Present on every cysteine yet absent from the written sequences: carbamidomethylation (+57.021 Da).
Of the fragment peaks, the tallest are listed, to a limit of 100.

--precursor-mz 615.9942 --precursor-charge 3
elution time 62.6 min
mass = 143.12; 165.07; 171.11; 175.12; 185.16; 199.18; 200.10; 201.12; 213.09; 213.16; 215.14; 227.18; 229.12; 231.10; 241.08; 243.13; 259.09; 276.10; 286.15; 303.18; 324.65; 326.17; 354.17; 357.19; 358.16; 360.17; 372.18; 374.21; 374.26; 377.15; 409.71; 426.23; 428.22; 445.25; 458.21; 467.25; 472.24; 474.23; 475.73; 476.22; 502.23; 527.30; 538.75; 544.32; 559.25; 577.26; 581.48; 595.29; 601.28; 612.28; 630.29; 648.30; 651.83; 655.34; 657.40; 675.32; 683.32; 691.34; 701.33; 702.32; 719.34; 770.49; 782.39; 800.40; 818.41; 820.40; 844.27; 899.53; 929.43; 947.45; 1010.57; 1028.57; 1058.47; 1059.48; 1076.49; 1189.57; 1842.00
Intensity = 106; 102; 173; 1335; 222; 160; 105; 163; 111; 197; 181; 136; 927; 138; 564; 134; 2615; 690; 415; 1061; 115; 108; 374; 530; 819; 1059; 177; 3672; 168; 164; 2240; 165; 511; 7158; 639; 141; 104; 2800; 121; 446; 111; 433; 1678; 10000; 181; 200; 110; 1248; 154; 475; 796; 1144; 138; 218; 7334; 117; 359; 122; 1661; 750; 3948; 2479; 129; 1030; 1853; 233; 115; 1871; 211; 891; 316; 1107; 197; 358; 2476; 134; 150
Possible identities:
1. M[Oxidation]QTVTAAVEELLVAAQR (very high)
PTMs: oxidation on M1 | Elemental formula: C78H136N22O27S | Share of listed intensity explained: 82% | Precursor neutral mass: 1844.961 Da | Order taken from the database: M1-Q2
Marked peaks:
y1 175.12
y2 303.18
y3 374.21
y4 445.25
y5 544.32
y6 657.40
y7 770.49
y8 899.53
y9 1028.57
b2 276.10
b3 377.15
b4 476.22
b5 577.26
b6 648.30
b7 719.34
b8 818.41
b9 947.45
b10 1076.49
b11 1189.57
y2-NH3 286.15
y3-NH3 357.19
y4-NH3 428.22
y5-NH3 527.30
y9-H2O 1010.57
b4-H2O 458.21
b5-H2O 559.25
b6-H2O 630.29
b7-CH4SO 655.34
b7-H2O 701.33
b8-H2O 800.40
b9-H2O 929.43
b10-H2O 1058.47
int. AV-CO 143.12
int. AV 171.11
int. LV-CO 185.16
int. LL-CO 199.18
int. AQ 200.10
int. TV 201.12
int. LV 213.16
int. EL-CO 215.14
int. LL 227.18
int. VE 229.12
int. EE-CO 231.10
int. EE-H2O 241.08
int. EL 243.13
int. EE 259.09
int. EEL-H2O 354.17
int. VEE 358.16
int. EEL 372.18

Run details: Source organism: Homo sapiens. Proteins were digested with trypsin. These are HCD spectra.